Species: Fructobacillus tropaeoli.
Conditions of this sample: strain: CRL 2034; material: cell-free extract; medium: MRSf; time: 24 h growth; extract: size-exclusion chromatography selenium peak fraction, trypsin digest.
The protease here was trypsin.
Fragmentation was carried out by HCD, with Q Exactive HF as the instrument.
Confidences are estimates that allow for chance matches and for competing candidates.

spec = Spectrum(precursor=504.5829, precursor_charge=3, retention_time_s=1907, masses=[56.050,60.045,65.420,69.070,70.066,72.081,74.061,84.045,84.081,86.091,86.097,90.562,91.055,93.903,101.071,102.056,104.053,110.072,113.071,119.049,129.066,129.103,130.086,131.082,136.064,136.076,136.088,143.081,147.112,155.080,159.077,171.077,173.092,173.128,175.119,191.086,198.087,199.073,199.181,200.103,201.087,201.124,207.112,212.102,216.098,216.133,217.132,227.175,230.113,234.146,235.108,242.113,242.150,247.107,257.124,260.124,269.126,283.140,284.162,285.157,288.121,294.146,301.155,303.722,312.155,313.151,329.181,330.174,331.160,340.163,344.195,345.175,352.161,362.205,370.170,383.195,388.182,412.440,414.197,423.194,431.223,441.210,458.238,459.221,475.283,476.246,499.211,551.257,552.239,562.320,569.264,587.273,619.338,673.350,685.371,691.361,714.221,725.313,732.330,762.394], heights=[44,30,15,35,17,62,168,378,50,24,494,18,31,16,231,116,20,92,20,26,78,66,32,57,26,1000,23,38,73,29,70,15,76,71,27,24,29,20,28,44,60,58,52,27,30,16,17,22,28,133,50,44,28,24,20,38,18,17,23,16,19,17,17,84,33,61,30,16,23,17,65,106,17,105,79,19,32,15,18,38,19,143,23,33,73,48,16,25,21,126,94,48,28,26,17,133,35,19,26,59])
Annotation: 147.112: y1 | 74.061: y1^2 | 234.146: y2 | 362.205: y3 | 475.283: y4 | 562.320: y5 | 691.361: y6 | 762.394: y7 | 159.077: b2 | 260.124: b3 | 331.160: b4 | 388.182: b5 | 459.221: b6 | 587.273: b7 | 129.103: y1-H2O | 130.086: y1-NH3 | 216.133: y2-H2O | 344.195: y3-H2O | 345.175: y3-NH3 | 173.092: y3-NH3^2 | 673.350: y6-H2O | 242.113: b3-H2O | 313.151: b4-H2O | 370.170: b5-H2O | 441.210: b6-H2O | 569.264: b7-H2O | 732.330: b8-H2O | 131.082: a2 | 431.223: a6 | 129.066: int AG | 173.128: int SI-CO | 198.087: int QS-H2O | 200.103: int AQ | 201.087: int AE | 201.124: int SI | 207.112: int YA-CO | 212.102: int GTA-H2O | 216.098: int QS | 230.113: int GTA | 235.108: int YA | 242.150: int IQ | 257.124: int GAQ | 288.121: int AES | 329.181: int SIQ | 60.045: imm S | 84.045: imm E-H2O | 84.081: imm K-NH3 | 86.097: imm L/I | 101.071: imm Q | 102.056: imm E | 136.076: imm Y
Putative IDs: {"TGTAGAQYAESIQSK": "99%"}
Modified residues: none; Theoretical neutral mass: 1510.7264 Da; Matched intensity: 79%; Backbone bonds with an ion: 13 of 14; Organism: Fructobacillus tropaeoli; Precursor neutral mass: 1510.727 Da; Stretches of unproven order: T1-G2